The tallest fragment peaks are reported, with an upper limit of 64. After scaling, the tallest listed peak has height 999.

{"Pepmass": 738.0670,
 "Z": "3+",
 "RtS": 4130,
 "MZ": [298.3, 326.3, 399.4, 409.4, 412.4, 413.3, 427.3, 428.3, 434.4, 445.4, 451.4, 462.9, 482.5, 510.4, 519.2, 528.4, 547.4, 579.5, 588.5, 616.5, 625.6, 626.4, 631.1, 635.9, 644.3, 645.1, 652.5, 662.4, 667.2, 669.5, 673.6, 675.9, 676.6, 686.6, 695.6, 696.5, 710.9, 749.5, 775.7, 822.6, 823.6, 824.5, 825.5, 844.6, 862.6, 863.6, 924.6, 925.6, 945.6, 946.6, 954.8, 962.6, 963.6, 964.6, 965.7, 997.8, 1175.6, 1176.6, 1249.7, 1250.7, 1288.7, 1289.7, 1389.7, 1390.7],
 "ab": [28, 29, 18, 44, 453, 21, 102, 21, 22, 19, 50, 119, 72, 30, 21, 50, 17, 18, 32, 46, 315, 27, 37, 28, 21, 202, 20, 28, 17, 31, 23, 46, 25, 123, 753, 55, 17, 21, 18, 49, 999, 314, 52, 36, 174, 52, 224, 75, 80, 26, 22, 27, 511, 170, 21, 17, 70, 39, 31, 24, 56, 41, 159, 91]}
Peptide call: [iTRAQ8plex]-ELDSITPDITPGW[Dioxidation]K[iTRAQ8plex] [90%]
Chemical formula: C85[13C]14H158N22[15N]2O32 | Precursor mass error: -4.2 ppm | Share of listed intensity explained: 85% | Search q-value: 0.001 | Source protein: MICOS complex subunit Mic60 (Immt, Q3KR86) | Location: 324-337
Ions assigned:
| m/z | ion |
|---|---|
| 451.4 | y1 |
| 669.5 | y2 |
| 823.6 | y4 |
| 412.4 | y4++ |
| 924.6 | y5 |
| 462.9 | y5++ |
| 1249.7 | y8 |
| 625.6 | y8++ |
| 675.9 | y9++ |
| 547.4 | b2 |
| 662.4 | b3 |
| 749.5 | b4 |
| 862.6 | b5 |
| 963.6 | b6 |
| 1175.6 | b8 |
| 588.5 | b8++ |
| 1288.7 | b9 |
| 645.1 | b9++ |
| 1389.7 | b10 |
| 695.6 | b10++ |
| 652.5 | y2-NH3 |
| 844.6 | b5-H2O |
| 945.6 | b6-H2O |
| 635.9 | b9-H2O++ |
| 686.6 | b10-H2O++ |
| 824.5 | y4 13C |
| 863.6 | b5 13C |
| 925.6 | y5 13C |
| 946.6 | b6-H2O 13C |
| 964.6 | b6 13C |
| 1176.6 | b8 13C |
| 1250.7 | y8 13C |
| 1289.7 | b9 13C |
| 1390.7 | b10 13C |

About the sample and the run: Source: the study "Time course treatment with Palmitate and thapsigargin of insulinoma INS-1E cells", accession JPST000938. The biological material was derived from Rattus rattus. The sample: material: INS-1E insulinoma cells; strain: INS-1E. The sample was digested using trypsin. Recorded with CID fragmentation (instrument: LTQ Orbitrap Velos). Fragment tolerance: 0.5 m/z.